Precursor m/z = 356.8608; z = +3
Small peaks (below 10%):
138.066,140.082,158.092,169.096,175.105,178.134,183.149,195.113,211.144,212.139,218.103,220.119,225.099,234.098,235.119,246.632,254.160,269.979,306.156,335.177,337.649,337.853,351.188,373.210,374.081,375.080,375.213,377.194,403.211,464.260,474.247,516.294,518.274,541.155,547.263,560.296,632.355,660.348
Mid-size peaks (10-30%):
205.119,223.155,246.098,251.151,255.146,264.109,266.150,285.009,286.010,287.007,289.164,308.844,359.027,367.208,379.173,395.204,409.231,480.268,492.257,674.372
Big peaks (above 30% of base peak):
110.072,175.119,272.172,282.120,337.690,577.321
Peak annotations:
175.12: y1
272.17: y2
409.23: y3
205.12: y3^2
480.27: y4
577.32: y5
289.16: y5^2
674.37: y6
337.69: y6^2
308.84: y8^3
337.85: y9^3
282.12: b3
395.20: b4
492.26: b5
246.63: b5^2
660.35: b7
158.09: y1-NH3
254.16: y2-H2O
255.15: y2-NH3
560.30: y5-NH3
264.11: b3-H2O
377.19: b4-H2O
474.25: b5-H2O
367.21: a4
464.26: a5
632.36: a7
351.19: precursor-NH3^3
169.10: int(PA)
183.15: int(LP-CO)
195.11: int(PP)
211.14: int(LP)
223.16: int(HL-CO)
225.10: int(SH)
235.12: int(HP)
251.15: int(HL)
266.15: int(PPA)
306.16: int(PAH)
403.21: int(PPAH)
110.07: imm(H)
Candidate: GSHLPPAHPR (confident, 99%)
Molecular formula: C47H73N17O12
Precursor mass error: -1.8 ppm
Share of listed intensity explained: 82%
From protein: Hepatocyte nuclear factor 6 (ONECUT1, Q9UBC0)
Location: 42-51
Neutral mass: 1067.561 Da
Order not shown by the fragments: none

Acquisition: Material from Homo sapiens was analysed. Protein digestion was performed with trypsin. Spectra were acquired by HCD fragmentation.